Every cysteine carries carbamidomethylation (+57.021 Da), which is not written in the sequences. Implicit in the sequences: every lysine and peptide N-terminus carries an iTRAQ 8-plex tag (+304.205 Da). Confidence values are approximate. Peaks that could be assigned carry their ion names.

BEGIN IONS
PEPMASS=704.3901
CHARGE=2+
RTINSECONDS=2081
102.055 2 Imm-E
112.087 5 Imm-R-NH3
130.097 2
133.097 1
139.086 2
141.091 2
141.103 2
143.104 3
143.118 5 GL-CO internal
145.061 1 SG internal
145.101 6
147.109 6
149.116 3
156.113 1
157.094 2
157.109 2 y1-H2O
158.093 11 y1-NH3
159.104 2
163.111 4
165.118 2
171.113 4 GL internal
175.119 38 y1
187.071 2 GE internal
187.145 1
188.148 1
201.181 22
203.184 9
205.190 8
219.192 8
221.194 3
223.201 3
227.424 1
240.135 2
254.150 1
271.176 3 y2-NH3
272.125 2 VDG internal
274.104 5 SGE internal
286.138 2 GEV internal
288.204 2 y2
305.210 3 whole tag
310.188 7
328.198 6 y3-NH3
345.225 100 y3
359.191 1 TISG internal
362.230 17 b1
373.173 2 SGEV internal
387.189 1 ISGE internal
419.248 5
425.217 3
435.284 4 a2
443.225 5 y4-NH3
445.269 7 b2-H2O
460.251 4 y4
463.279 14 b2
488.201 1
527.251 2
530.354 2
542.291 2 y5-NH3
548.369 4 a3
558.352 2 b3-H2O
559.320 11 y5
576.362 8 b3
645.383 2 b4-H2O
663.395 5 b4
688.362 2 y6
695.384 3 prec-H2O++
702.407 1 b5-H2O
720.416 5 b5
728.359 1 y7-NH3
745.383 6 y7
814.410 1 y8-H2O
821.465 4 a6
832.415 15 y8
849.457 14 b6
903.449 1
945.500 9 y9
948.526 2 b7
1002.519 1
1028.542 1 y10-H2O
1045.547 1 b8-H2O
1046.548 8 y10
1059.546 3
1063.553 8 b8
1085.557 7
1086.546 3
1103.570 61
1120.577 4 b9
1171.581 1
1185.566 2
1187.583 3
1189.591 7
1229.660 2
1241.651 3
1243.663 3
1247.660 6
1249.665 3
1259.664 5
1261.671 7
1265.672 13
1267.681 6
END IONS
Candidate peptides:
1. GTISGEVDGLR (firm, 99%)
Modified residues: only the fixed ones
Molecular formula: C52[13C]7H102N17[15N]O21
Theoretical neutral mass: 1406.7672 Da
Matched intensity: 59%
Bonds covered: 10 of 10
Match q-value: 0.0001
Precursor neutral mass: 1406.766 Da
Order taken from the database: none

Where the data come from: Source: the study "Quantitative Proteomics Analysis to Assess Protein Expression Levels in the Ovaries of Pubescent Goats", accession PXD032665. The sample was prepared from Capra hircus. Conditions of this sample: strain: Anhui white goat; material: ovary; itraq mix: prepubertal and pubertal ovaries. Proteins were cut into peptides with trypsin. Analysis was carried out on Q Exactive HF.